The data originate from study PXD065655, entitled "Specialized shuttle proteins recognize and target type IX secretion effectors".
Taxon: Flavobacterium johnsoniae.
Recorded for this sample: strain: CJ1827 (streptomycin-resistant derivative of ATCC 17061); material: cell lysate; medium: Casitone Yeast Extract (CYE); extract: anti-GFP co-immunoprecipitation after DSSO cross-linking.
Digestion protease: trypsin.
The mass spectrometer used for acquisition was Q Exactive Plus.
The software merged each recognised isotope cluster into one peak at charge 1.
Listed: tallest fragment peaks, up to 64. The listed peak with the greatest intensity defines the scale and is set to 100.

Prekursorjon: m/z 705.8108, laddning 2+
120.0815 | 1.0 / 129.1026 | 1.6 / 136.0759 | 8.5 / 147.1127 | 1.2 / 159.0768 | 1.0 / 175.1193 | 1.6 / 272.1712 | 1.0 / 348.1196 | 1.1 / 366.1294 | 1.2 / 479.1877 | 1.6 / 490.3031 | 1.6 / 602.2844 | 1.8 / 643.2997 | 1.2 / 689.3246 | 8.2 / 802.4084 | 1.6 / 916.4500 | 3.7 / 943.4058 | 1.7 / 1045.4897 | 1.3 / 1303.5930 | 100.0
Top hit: DSYENLSAD[Carbamidomethyl]SPR 70%
Observed mass: 1409.607 Da
Interpreted peaks:
120.0815 | 1.0 "n/a" / 129.1026 | 1.6 "n/a" / 136.0759 | 8.5 "imm Y" / 147.1127 | 1.2 "n/a" / 159.0768 | 1.0 "n/a" / 175.1193 | 1.6 "y1" / 272.1712 | 1.0 "y2" / 348.1196 | 1.1 "b3-H2O" / 366.1294 | 1.2 "b3" / 479.1877 | 1.6 "n/a" / 490.3031 | 1.6 "n/a" / 602.2844 | 1.8 "y5" / 643.2997 | 1.2 "n/a" / 689.3246 | 8.2 "y6" / 802.4084 | 1.6 "y7" / 916.4500 | 3.7 "y8" / 943.4058 | 1.7 "n/a" / 1045.4897 | 1.3 "y9" / 1303.5930 | 100.0 "n/a"